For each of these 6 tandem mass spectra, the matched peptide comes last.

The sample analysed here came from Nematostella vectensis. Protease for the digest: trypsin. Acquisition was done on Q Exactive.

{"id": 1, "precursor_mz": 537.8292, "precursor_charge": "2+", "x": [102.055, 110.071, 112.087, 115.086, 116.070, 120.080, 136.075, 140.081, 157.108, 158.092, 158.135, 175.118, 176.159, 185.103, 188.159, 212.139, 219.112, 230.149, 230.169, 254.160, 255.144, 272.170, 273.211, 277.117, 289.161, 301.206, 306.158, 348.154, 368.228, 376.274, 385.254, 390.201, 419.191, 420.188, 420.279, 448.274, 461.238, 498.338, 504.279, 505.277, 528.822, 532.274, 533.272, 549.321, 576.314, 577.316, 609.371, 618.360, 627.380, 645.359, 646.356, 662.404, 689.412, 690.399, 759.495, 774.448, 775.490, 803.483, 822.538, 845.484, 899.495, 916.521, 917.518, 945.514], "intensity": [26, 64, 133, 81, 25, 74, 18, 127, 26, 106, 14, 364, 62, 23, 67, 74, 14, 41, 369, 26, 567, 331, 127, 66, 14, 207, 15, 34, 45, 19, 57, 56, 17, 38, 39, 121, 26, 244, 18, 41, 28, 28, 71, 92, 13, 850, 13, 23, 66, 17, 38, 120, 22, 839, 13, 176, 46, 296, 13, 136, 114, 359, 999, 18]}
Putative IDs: {"(+229.16)-AFEIIPR": "very strong, 99%"}
Bonds covered: 6 of 6
Labelled peaks: 577.316 -> b3 | 690.399 -> b4 | 255.144 -> y2-17 | 230.169 -> whole tag | 175.118 -> y1 | 272.170 -> y2 | 803.483 -> b5 | 498.338 -> y4 | 301.206 -> b1 | 774.448 -> y6 | 112.087 -> immonium R-17 | 273.211 -> a1 | 448.274 -> b2 | 662.404 -> a4 | 158.092 -> y1-17 | 549.321 -> a3 | 120.080 -> immonium F | 277.117 -> int. FE | 627.380 -> y5 | 385.254 -> y3 | 390.201 -> int. FEI | 775.490 -> a5 | 368.228 -> y3-17 | 420.279 -> a2 | 528.822 -> precursor-18^2+ | 157.108 -> y1-18 | 254.160 -> y2-18 | 102.055 -> immonium E | 609.371 -> y5-18

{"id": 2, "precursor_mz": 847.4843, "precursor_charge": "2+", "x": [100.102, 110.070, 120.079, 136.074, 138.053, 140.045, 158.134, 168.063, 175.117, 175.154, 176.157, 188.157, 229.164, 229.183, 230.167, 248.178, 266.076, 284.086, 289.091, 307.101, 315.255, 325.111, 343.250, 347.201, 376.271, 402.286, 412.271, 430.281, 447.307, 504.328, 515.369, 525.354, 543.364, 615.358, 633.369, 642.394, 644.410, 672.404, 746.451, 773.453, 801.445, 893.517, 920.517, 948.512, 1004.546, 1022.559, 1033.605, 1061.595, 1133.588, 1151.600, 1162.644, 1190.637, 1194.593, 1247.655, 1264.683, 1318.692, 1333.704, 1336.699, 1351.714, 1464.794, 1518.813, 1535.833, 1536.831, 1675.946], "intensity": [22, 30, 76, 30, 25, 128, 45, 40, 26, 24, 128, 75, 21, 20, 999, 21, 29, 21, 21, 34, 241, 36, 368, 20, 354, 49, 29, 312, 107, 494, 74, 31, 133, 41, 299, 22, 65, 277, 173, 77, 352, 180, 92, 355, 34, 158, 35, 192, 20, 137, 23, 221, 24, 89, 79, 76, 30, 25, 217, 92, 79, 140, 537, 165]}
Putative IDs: {"(+229.16)-LSLEEFIEGAK(+229.16)": "very strong, 99%"}
Bonds covered: 10 of 10
Labelled peaks: 230.167 -> whole tag | 504.328 -> y3 | 343.250 -> b1 | 948.512 -> b6 | 376.271 -> y1 | 801.445 -> b5 | 430.281 -> b2 | 633.369 -> y4 | 672.404 -> b4 | 315.255 -> a1 | 1190.637 -> b8 | 1351.714 -> y10 | 1061.595 -> b7 | 893.517 -> y6 | 746.451 -> y5 | 1022.559 -> y7 | 1151.600 -> y8 | 543.364 -> b3 | 447.307 -> y2 | 920.517 -> a6 | 1247.655 -> b9 | 1264.683 -> y9 | 773.453 -> a5 | 1318.692 -> b10 | 120.079 -> immonium F | 515.369 -> a3 | 644.410 -> a4 | 402.286 -> a2 | 615.358 -> y4-18 | 1033.605 -> a7 | 1004.546 -> y7-18 | 525.354 -> b3-18 | 1333.704 -> y10-18 | 412.271 -> b2-18 | 1162.644 -> a8 | 1133.588 -> y8-18

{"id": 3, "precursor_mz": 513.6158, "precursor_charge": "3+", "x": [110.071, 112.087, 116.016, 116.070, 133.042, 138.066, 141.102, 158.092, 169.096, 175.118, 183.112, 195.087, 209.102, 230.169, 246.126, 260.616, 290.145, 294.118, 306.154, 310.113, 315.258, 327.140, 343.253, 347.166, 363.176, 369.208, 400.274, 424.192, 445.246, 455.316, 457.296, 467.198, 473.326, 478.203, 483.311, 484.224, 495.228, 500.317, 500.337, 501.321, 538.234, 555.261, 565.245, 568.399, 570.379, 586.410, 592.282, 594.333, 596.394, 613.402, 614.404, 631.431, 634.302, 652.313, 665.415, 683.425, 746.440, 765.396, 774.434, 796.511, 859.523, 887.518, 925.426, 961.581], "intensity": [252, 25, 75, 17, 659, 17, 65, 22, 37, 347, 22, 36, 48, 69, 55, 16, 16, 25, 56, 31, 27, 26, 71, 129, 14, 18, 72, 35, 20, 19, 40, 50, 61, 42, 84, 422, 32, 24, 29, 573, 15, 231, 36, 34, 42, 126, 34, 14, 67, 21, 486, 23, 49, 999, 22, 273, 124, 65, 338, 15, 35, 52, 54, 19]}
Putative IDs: {"(+229.16)-IGTIC(+57.02)LPAHGDR": "very strong, 99%"}
Bonds covered: 11 of 11
Labelled peaks: 652.313 -> y6 | 133.042 -> immonium C(cam) | 501.321 -> b3 | 614.404 -> b4 | 484.224 -> y4 | 175.118 -> y1 | 774.434 -> b5 | 110.071 -> immonium H | 555.261 -> y5 | 347.166 -> y3 | 586.410 -> a4 | 746.440 -> a5 | 483.311 -> b3-18 | 400.274 -> b2 | 343.253 -> b1 | 230.169 -> whole tag | 596.394 -> b4-18 | 141.102 -> int. PA-28 | 765.396 -> y7 | 473.326 -> a3 | 306.154 -> int. PAH | 925.426 -> y8 | 887.518 -> b6 | 467.198 -> y4-17 | 634.302 -> y6-18 | 209.102 -> int. AH | 478.203 -> int. PAHGD | 169.096 -> int. PA | 195.087 -> int. HG | 859.523 -> a6 | 310.113 -> int. HGD | 315.258 -> a1 | 112.087 -> immonium R-17 | 158.092 -> y1-17 | 290.145 -> y2 | 538.234 -> y5-17 | 363.176 -> int. PAHG

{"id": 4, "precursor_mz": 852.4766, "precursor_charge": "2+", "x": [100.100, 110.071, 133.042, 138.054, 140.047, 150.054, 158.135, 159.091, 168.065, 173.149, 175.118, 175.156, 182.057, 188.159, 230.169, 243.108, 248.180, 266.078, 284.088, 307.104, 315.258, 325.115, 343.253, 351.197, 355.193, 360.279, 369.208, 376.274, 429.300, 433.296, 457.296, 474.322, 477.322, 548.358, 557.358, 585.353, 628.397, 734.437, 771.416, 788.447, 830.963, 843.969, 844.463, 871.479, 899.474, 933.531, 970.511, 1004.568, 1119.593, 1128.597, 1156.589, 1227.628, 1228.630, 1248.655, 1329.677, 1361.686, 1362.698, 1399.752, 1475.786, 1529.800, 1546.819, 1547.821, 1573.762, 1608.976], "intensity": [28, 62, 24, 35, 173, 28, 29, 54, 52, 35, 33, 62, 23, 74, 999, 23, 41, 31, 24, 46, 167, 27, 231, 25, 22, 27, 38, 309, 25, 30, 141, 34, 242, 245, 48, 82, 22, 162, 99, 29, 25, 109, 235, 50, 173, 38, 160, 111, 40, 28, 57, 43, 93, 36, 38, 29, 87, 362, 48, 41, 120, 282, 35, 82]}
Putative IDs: {"(+229.16)-LNQDAQAWATK(+229.16)": "very strong, 99%"}
Bonds covered: 10 of 10
Labelled peaks: 230.169 -> whole tag | 376.274 -> y1 | 548.358 -> y3 | 477.322 -> y2 | 343.253 -> b1 | 899.474 -> b6 | 315.258 -> a1 | 734.437 -> y4 | 970.511 -> b7 | 457.296 -> b2 | 1004.568 -> y7 | 771.416 -> b5 | 585.353 -> b3 | 1156.589 -> b8 | 159.091 -> immonium W | 871.479 -> a6 | 557.358 -> a3 | 1227.628 -> b9 | 1119.593 -> y8 | 933.531 -> y6 | 1361.686 -> y10 | 788.447 -> y5-17 | 1128.597 -> a8 | 429.300 -> a2 | 243.108 -> int. NQ

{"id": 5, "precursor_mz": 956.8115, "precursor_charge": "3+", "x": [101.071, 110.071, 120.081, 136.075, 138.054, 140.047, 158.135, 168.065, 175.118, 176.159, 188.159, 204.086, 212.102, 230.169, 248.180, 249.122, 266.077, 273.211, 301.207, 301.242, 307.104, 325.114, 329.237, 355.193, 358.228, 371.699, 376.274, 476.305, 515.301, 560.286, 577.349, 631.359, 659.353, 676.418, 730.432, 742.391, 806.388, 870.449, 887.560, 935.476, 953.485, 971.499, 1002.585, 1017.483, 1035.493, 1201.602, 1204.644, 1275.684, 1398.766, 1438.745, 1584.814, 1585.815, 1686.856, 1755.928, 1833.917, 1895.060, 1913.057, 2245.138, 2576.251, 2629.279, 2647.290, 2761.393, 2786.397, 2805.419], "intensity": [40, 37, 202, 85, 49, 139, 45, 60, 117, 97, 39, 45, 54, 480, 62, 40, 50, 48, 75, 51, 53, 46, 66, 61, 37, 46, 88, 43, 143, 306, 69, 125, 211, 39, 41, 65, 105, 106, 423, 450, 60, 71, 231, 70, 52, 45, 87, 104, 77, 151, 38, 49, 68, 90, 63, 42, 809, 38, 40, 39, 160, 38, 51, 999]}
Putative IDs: {"(+229.16)-AGSDVM(+15.99)QTFTFYASDDK(+229.16)LQNR": "very strong, 99%"}
Bonds covered: 14 of 20
Labelled peaks: 230.169 -> whole tag | 935.476 -> precursor-64^3+ | 887.560 -> y5 | 560.286 -> b4 | 1002.585 -> y6 | 659.353 -> b5 | 120.081 -> immonium F | 1438.745 -> y10 | 631.359 -> a5 | 175.118 -> y1 | 870.449 -> b7-64 | 806.388 -> b6 | 1275.684 -> y9 | 1204.644 -> y8 | 136.075 -> immonium Y | 301.207 -> b1 | 971.499 -> b8-64 | 1017.483 -> b8-18 | 1686.856 -> y12 | 742.391 -> b6-64 | 1833.917 -> y13 | 1035.493 -> b8 | 1585.815 -> y11 | 273.211 -> a1 | 101.071 -> immonium Q | 2245.138 -> y17-64 | 358.228 -> b2

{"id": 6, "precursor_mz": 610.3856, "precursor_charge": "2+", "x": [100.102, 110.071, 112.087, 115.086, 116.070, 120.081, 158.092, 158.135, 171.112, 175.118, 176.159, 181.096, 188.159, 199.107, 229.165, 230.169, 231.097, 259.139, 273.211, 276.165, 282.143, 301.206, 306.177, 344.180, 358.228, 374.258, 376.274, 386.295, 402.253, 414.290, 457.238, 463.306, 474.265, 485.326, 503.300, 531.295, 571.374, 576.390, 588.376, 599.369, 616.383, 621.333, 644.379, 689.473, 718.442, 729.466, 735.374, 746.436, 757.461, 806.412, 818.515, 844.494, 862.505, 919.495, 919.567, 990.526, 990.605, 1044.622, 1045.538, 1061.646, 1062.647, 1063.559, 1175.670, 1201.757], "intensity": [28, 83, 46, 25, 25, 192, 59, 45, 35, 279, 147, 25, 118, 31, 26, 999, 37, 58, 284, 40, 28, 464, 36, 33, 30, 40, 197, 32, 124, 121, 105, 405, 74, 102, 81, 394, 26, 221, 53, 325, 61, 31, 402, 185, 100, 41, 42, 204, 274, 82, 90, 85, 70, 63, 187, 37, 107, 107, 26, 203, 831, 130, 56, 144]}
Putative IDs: {"(+229.16)-ATELISK(+229.16)": "very strong, 99%"}
Bonds covered: 6 of 6
Labelled peaks: 230.169 -> whole tag | 301.206 -> b1 | 463.306 -> y2 | 644.379 -> b4 | 531.295 -> b3 | 273.211 -> a1 | 757.461 -> b5 | 576.390 -> y3 | 376.274 -> y1 | 919.567 -> y6 | 689.473 -> y4 | 402.253 -> b2 | 818.515 -> y5 | 844.494 -> b6 | 503.300 -> a3 | 616.383 -> a4 | 729.466 -> a5 | 374.258 -> a2 | 344.180 -> int. TEL